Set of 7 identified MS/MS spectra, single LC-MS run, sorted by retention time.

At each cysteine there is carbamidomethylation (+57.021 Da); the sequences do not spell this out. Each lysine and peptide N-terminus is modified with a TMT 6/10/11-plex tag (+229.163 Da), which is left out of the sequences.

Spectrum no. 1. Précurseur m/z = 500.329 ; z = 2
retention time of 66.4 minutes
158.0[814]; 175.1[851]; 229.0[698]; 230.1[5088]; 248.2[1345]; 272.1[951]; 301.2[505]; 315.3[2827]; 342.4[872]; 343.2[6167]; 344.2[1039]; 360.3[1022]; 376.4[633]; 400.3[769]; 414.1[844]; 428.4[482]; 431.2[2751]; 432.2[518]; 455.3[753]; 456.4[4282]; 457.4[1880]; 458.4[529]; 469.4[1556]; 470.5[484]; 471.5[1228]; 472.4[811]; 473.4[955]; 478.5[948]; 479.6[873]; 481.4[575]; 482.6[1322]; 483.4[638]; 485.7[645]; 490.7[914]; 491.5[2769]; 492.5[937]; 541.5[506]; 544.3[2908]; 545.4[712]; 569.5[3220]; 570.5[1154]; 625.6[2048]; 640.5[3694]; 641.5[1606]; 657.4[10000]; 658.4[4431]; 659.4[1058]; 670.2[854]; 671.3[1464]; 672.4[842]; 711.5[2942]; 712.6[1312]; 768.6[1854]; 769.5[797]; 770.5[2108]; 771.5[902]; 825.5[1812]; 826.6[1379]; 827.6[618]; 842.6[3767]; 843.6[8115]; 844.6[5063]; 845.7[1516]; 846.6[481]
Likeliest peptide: ILIAAGGR (high)
Chemical formula: C42[13C]4H83N12[15N]O11 | Theoretical neutral mass: 998.6440 Da | Cleavages seen: 7 of 7
Matched peaks:
158.0[814] (none); 175.1[851] (y1); 229.0[698] (none); 230.1[5088] (none); 248.2[1345] (none); 272.1[951] (y3-NH3); 301.2[505] (none); 315.3[2827] (a1); 342.4[872] (none); 343.2[6167] (b1); 344.2[1039] (none); 360.3[1022] (y4); 376.4[633] (none); 400.3[769] (none); 414.1[844] (none); 428.4[482] (a2); 431.2[2751] (y5); 432.2[518] (y5 iso1); 455.3[753] (none); 456.4[4282] (b2); 457.4[1880] (none); 458.4[529] (none); 469.4[1556] (none); 470.5[484] (none); 471.5[1228] (none); 472.4[811] (none); 473.4[955] (none); 478.5[948] (none); 479.6[873] (none); 481.4[575] (none); 482.6[1322] (none); 483.4[638] (none); 485.7[645] (none); 490.7[914] (none); 491.5[2769] (p-H2O++); 492.5[937] (none); 541.5[506] (a3); 544.3[2908] (y6); 545.4[712] (y6 iso1); 569.5[3220] (b3); 570.5[1154] (b3 iso1); 625.6[2048] (none); 640.5[3694] (b4); 641.5[1606] (b4 iso1); 657.4[10000] (y7); 658.4[4431] (y7 iso1); 659.4[1058] (none); 670.2[854] (none); 671.3[1464] (none); 672.4[842] (none); 711.5[2942] (b5); 712.6[1312] (b5 iso1); 768.6[1854] (b6); 769.5[797] (b6 iso1); 770.5[2108] (none); 771.5[902] (none); 825.5[1812] (b7); 826.6[1379] (none); 827.6[618] (none); 842.6[3767] (none); 843.6[8115] (none); 844.6[5063] (none); 845.7[1516] (none); 846.6[481] (none)

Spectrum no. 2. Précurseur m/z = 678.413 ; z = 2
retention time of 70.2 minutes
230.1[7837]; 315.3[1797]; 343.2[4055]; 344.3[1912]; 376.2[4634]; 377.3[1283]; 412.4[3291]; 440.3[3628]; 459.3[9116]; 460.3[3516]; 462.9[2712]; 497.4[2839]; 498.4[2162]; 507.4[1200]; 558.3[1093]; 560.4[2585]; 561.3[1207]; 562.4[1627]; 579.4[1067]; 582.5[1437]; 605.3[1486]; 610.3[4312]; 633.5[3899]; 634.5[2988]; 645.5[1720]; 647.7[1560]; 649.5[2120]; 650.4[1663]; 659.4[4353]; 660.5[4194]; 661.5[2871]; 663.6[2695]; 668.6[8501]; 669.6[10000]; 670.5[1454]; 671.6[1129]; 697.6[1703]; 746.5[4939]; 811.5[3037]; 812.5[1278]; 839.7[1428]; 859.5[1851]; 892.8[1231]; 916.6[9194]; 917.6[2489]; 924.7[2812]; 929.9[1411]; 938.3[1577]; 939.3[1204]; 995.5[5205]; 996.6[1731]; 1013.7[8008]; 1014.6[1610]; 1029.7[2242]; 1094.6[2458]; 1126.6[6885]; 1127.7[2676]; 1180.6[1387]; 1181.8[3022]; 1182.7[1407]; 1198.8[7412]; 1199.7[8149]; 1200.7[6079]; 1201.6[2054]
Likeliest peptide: PIGISNLAVSR (high)
Chemical formula: C57[13C]4H107N16[15N]O17 | Theoretical neutral mass: 1354.8135 Da | Cleavages seen: 10 of 10
Matched peaks:
230.1[7837] (none); 315.3[1797] (none); 343.2[4055] (none); 344.3[1912] (none); 376.2[4634] (none); 377.3[1283] (none); 412.4[3291] (a2); 440.3[3628] (b2); 459.3[9116] (none); 460.3[3516] (none); 462.9[2712] (none); 497.4[2839] (b3); 498.4[2162] (none); 507.4[1200] (none); 558.3[1093] (none); 560.4[2585] (none); 561.3[1207] (none); 562.4[1627] (none); 579.4[1067] (none); 582.5[1437] (a4); 605.3[1486] (none); 610.3[4312] (b4); 633.5[3899] (none); 634.5[2988] (none); 645.5[1720] (none); 647.7[1560] (none); 649.5[2120] (none); 650.4[1663] (none); 659.4[4353] (y6); 660.5[4194] (none); 661.5[2871] (none); 663.6[2695] (none); 668.6[8501] (none); 669.6[10000] (p-H2O++); 670.5[1454] (none); 671.6[1129] (none); 697.6[1703] (b5); 746.5[4939] (y7); 811.5[3037] (b6); 812.5[1278] (b6 iso1); 839.7[1428] (none); 859.5[1851] (y8); 892.8[1231] (none); 916.6[9194] (y9); 917.6[2489] (y9 iso1); 924.7[2812] (b7); 929.9[1411] (none); 938.3[1577] (none); 939.3[1204] (none); 995.5[5205] (b8); 996.6[1731] (b8 iso1); 1013.7[8008] (none); 1014.6[1610] (none); 1029.7[2242] (y10); 1094.6[2458] (b9); 1126.6[6885] (none); 1127.7[2676] (none); 1180.6[1387] (none); 1181.8[3022] (b10); 1182.7[1407] (b10 iso1); 1198.8[7412] (none); 1199.7[8149] (none); 1200.7[6079] (none); 1201.6[2054] (none)

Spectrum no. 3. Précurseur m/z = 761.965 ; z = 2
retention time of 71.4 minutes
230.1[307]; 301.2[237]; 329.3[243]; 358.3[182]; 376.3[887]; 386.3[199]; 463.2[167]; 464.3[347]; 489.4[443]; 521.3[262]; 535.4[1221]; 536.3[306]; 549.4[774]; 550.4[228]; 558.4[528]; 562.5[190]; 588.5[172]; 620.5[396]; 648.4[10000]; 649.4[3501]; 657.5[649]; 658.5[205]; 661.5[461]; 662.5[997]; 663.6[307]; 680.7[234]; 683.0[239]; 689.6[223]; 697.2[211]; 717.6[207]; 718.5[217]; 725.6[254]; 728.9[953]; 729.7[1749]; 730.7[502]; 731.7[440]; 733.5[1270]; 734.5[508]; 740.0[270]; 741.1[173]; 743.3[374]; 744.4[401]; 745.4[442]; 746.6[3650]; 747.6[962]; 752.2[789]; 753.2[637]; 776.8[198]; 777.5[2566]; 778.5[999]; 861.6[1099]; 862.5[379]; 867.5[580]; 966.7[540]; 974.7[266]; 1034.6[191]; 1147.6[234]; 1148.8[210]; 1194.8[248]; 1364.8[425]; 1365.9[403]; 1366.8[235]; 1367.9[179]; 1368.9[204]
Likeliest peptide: VGYIN(+0.98)GTVIK (high)
Chemical formula: C65[13C]8H121N13[15N]2O19 | Theoretical neutral mass: 1521.9172 Da | Cleavages seen: 9 of 9
Matched peaks:
230.1[307] (none); 301.2[237] (a1); 329.3[243] (b1); 358.3[182] (none); 376.3[887] (y1); 386.3[199] (b2); 463.2[167] (none); 464.3[347] (none); 489.4[443] (y2); 521.3[262] (a3); 535.4[1221] (none); 536.3[306] (none); 549.4[774] (b3); 550.4[228] (b3 iso1); 558.4[528] (none); 562.5[190] (none); 588.5[172] (y3); 620.5[396] (none); 648.4[10000] (none); 649.4[3501] (none); 657.5[649] (none); 658.5[205] (none); 661.5[461] (none); 662.5[997] (b4); 663.6[307] (b4 iso1); 680.7[234] (none); 683.0[239] (none); 689.6[223] (y4); 697.2[211] (none); 717.6[207] (none); 718.5[217] (none); 725.6[254] (none); 728.9[953] (none); 729.7[1749] (none); 730.7[502] (none); 731.7[440] (none); 733.5[1270] (none); 734.5[508] (none); 740.0[270] (none); 741.1[173] (none); 743.3[374] (none); 744.4[401] (none); 745.4[442] (none); 746.6[3650] (y5); 747.6[962] (y5 iso1); 752.2[789] (none); 753.2[637] (none); 776.8[198] (none); 777.5[2566] (b5); 778.5[999] (b5 iso1); 861.6[1099] (y6); 862.5[379] (y6 iso1); 867.5[580] (none); 966.7[540] (none); 974.7[266] (y7); 1034.6[191] (b8); 1147.6[234] (b9); 1148.8[210] (b9 iso1); 1194.8[248] (y9); 1364.8[425] (none); 1365.9[403] (none); 1366.8[235] (none); 1367.9[179] (none); 1368.9[204] (none)

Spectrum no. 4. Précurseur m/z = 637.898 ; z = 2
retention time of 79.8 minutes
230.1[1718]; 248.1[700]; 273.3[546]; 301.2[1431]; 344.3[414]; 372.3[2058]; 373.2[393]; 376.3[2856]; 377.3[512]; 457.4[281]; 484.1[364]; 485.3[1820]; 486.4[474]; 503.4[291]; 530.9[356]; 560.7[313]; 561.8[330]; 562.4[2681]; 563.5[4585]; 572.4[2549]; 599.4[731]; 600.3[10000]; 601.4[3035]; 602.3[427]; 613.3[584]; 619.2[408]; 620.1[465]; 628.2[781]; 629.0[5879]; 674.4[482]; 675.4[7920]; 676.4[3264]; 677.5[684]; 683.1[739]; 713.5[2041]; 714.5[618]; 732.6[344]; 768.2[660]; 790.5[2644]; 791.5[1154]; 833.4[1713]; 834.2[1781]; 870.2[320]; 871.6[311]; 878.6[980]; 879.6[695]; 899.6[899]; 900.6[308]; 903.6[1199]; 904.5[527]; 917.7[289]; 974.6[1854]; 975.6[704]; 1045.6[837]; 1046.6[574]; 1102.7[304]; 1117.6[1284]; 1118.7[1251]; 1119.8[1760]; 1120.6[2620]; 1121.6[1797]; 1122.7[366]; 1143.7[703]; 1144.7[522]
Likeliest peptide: AALDLWK (high)
Chemical formula: C55[13C]8H101N11[15N]2O14 | Theoretical neutral mass: 1273.7800 Da | Cleavages seen: 6 of 6 | Termini: one end was not made by the enzyme
Matched peaks:
230.1[1718] (none); 248.1[700] (none); 273.3[546] (a1); 301.2[1431] (b1); 344.3[414] (a2); 372.3[2058] (b2); 373.2[393] (b2 iso1); 376.3[2856] (y1); 377.3[512] (y1 iso1); 457.4[281] (a3); 484.1[364] (none); 485.3[1820] (b3); 486.4[474] (b3 iso1); 503.4[291] (none); 530.9[356] (none); 560.7[313] (none); 561.8[330] (none); 562.4[2681] (y2); 563.5[4585] (none); 572.4[2549] (a4); 599.4[731] (none); 600.3[10000] (b4); 601.4[3035] (b4 iso1); 602.3[427] (none); 613.3[584] (none); 619.2[408] (none); 620.1[465] (none); 628.2[781] (none); 629.0[5879] (p-H2O++); 674.4[482] (none); 675.4[7920] (y3); 676.4[3264] (y3 iso1); 677.5[684] (none); 683.1[739] (none); 713.5[2041] (b5); 714.5[618] (b5 iso1); 732.6[344] (none); 768.2[660] (none); 790.5[2644] (y4); 791.5[1154] (y4 iso1); 833.4[1713] (none); 834.2[1781] (none); 870.2[320] (none); 871.6[311] (a6); 878.6[980] (none); 879.6[695] (none); 899.6[899] (b6); 900.6[308] (b6 iso1); 903.6[1199] (y5); 904.5[527] (y5 iso1); 917.7[289] (none); 974.6[1854] (y6); 975.6[704] (y6 iso1); 1045.6[837] (none); 1046.6[574] (none); 1102.7[304] (none); 1117.6[1284] (none); 1118.7[1251] (none); 1119.8[1760] (none); 1120.6[2620] (none); 1121.6[1797] (none); 1122.7[366] (none); 1143.7[703] (none); 1144.7[522] (none)

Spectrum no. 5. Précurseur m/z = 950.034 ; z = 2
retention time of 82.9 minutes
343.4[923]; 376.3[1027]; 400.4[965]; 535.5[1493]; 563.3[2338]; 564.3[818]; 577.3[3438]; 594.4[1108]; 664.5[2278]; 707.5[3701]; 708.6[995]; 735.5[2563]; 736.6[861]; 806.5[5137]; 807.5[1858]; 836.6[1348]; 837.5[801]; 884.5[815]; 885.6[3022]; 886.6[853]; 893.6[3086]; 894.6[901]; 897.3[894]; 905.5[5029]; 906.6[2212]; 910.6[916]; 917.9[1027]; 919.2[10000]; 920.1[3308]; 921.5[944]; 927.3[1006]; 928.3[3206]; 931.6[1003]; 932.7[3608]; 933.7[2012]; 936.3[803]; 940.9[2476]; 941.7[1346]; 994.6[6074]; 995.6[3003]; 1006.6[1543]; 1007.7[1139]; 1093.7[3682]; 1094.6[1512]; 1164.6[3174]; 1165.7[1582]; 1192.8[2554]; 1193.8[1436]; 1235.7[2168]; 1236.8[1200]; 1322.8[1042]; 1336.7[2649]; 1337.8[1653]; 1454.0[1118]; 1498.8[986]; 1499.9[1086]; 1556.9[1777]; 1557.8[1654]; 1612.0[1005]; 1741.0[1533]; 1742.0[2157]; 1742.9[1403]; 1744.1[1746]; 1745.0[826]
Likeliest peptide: LGYTAAVTGELW(+31.99)K (fairly high)
Chemical formula: C82[13C]8H141N17[15N]2O25 | Theoretical neutral mass: 1898.0555 Da | Cleavages seen: 12 of 12
Matched peaks:
343.4[923] (b1); 376.3[1027] (y1); 400.4[965] (b2); 535.5[1493] (a3); 563.3[2338] (b3); 564.3[818] (b3 iso1); 577.3[3438] (none); 594.4[1108] (y2); 664.5[2278] (b4); 707.5[3701] (y3); 708.6[995] (y3 iso1); 735.5[2563] (b5); 736.6[861] (b5 iso1); 806.5[5137] (b6); 807.5[1858] (b6 iso1); 836.6[1348] (y4); 837.5[801] (y4 iso1); 884.5[815] (none); 885.6[3022] (none); 886.6[853] (none); 893.6[3086] (y5); 894.6[901] (y5 iso1); 897.3[894] (none); 905.5[5029] (b7); 906.6[2212] (b7 iso1); 910.6[916] (none); 917.9[1027] (none); 919.2[10000] (none); 920.1[3308] (none); 921.5[944] (none); 927.3[1006] (none); 928.3[3206] (none); 931.6[1003] (none); 932.7[3608] (none); 933.7[2012] (none); 936.3[803] (none); 940.9[2476] (p-H2O++); 941.7[1346] (none); 994.6[6074] (y6); 995.6[3003] (y6 iso1); 1006.6[1543] (b8); 1007.7[1139] (b8 iso1); 1093.7[3682] (y7); 1094.6[1512] (y7 iso1); 1164.6[3174] (y8); 1165.7[1582] (y8 iso1); 1192.8[2554] (b10); 1193.8[1436] (b10 iso1); 1235.7[2168] (y9); 1236.8[1200] (y9 iso1); 1322.8[1042] (none); 1336.7[2649] (y10); 1337.8[1653] (y10 iso1); 1454.0[1118] (none); 1498.8[986] (none); 1499.9[1086] (y11); 1556.9[1777] (y12); 1557.8[1654] (y12 iso1); 1612.0[1005] (none); 1741.0[1533] (none); 1742.0[2157] (none); 1742.9[1403] (none); 1744.1[1746] (none); 1745.0[826] (none)

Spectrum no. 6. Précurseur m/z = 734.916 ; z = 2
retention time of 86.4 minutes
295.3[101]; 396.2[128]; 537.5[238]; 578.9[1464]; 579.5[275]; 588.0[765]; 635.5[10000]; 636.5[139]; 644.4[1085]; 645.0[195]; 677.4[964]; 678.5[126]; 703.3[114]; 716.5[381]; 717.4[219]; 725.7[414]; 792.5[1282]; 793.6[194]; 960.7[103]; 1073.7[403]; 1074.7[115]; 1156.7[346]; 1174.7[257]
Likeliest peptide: LSQAYPALTIY (fairly high)
Chemical formula: C67[13C]4H110N13[15N]O19 | Theoretical neutral mass: 1467.8176 Da | Cleavages seen: 3 of 10 | Termini: one end was not made by the enzyme
Matched peaks:
295.3[101] (y2); 396.2[128] (y3); 537.5[238] (none); 578.9[1464] (none); 579.5[275] (none); 588.0[765] (none); 635.5[10000] (none); 636.5[139] (none); 644.4[1085] (none); 645.0[195] (none); 677.4[964] (y6); 678.5[126] (y6 iso1); 703.3[114] (none); 716.5[381] (none); 717.4[219] (none); 725.7[414] (none); 792.5[1282] (b5); 793.6[194] (b5 iso1); 960.7[103] (none); 1073.7[403] (b8); 1074.7[115] (b8 iso1); 1156.7[346] (b9-H2O); 1174.7[257] (b9)

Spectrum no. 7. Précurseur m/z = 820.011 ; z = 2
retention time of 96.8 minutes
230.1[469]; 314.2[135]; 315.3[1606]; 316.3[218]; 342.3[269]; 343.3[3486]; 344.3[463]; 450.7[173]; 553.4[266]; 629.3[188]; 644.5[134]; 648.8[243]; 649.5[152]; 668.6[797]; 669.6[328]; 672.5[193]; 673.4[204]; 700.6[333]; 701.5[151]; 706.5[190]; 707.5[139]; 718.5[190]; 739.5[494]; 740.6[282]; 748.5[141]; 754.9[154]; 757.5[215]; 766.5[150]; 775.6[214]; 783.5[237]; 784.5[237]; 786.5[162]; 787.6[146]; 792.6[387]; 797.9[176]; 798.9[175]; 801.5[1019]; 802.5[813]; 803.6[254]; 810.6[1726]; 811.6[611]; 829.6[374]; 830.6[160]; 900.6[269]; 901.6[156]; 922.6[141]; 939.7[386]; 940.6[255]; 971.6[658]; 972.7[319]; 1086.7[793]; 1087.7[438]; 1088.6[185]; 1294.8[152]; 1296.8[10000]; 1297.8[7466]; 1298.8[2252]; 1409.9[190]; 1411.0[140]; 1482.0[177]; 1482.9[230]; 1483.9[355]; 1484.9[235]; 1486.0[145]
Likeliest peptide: IPIFEAAPLIIGR (high)
Chemical formula: C76[13C]4H132N17[15N]O18 | Theoretical neutral mass: 1638.0072 Da | Cleavages seen: 6 of 12 | Termini: one end was not made by the enzyme
Matched peaks:
230.1[469] (none); 314.2[135] (none); 315.3[1606] (a1); 316.3[218] (none); 342.3[269] (none); 343.3[3486] (b1); 344.3[463] (none); 450.7[173] (none); 553.4[266] (none); 629.3[188] (none); 644.5[134] (none); 648.8[243] (none); 649.5[152] (none); 668.6[797] (y6); 669.6[328] (y6 iso1); 672.5[193] (none); 673.4[204] (none); 700.6[333] (b4); 701.5[151] (b4 iso1); 706.5[190] (none); 707.5[139] (none); 718.5[190] (none); 739.5[494] (y7); 740.6[282] (y7 iso1); 748.5[141] (none); 754.9[154] (none); 757.5[215] (none); 766.5[150] (none); 775.6[214] (none); 783.5[237] (none); 784.5[237] (none); 786.5[162] (none); 787.6[146] (none); 792.6[387] (y8-H2O); 797.9[176] (none); 798.9[175] (none); 801.5[1019] (a5); 802.5[813] (none); 803.6[254] (none); 810.6[1726] (y8); 811.6[611] (none); 829.6[374] (b5); 830.6[160] (b5 iso1); 900.6[269] (b6); 901.6[156] (b6 iso1); 922.6[141] (none); 939.7[386] (y9); 940.6[255] (y9 iso1); 971.6[658] (b7); 972.7[319] (b7 iso1); 1086.7[793] (y10); 1087.7[438] (y10 iso1); 1088.6[185] (none); 1294.8[152] (none); 1296.8[10000] (y12); 1297.8[7466] (y12 iso1); 1298.8[2252] (none); 1409.9[190] (none); 1411.0[140] (none); 1482.0[177] (none); 1482.9[230] (none); 1483.9[355] (none); 1484.9[235] (none); 1486.0[145] (none)

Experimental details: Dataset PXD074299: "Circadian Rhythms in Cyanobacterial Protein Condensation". This sample is of Synechococcus elongatus PCC 7942 = FACHB-805 origin. The sample: strain: PCC 7942; time: dusk; extract: insoluble pellet fraction. Peptides were generated by digestion with trypsin. Instrument: Orbitrap Fusion Lumos; fragmentation: CID. Fragment m/z values are accurate only to about 0.5.